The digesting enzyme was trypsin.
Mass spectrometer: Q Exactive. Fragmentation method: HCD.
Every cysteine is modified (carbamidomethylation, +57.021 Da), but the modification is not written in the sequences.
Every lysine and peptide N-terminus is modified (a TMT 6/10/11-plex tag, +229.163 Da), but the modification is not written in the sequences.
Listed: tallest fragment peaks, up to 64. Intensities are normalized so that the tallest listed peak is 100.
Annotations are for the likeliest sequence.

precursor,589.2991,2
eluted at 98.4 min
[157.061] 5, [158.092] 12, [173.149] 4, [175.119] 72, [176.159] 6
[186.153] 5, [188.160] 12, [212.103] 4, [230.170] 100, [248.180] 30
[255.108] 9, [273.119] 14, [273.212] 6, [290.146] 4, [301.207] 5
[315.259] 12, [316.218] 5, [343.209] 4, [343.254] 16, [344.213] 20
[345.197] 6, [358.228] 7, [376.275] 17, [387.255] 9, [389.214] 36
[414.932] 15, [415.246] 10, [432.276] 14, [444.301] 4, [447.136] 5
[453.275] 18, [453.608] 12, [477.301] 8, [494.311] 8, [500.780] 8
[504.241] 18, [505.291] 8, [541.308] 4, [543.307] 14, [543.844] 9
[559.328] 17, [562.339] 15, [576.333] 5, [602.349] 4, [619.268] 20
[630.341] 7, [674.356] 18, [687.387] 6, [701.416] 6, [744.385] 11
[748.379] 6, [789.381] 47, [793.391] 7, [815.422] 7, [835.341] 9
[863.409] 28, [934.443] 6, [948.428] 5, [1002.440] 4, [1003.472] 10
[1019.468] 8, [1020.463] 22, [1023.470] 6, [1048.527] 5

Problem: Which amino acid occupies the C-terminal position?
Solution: Residue: arginine (R).

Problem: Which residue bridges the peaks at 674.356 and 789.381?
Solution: Delta = 115.025; match: aspartate (D) (residue mass 115.027).

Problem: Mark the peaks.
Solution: {"y1-NH3": 158.092, "y1": 175.119, "cleaved tag": 230.170, "y2-NH3": 273.119, "y2": 290.146, "a1": 315.259, "b1": 343.254, "y3": 389.214, "b2": 444.301, "int TDDD": 447.136, "y4": 504.241, "b3": 559.328, "y5": 619.268, "b4": 674.356, "b5": 789.381, "y7": 835.341, "b7": 1003.472}

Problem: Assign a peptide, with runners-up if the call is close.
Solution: ITDDDVDR
Match probability: 99%

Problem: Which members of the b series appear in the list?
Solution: b1, b2, b3, b4, b5 and b7.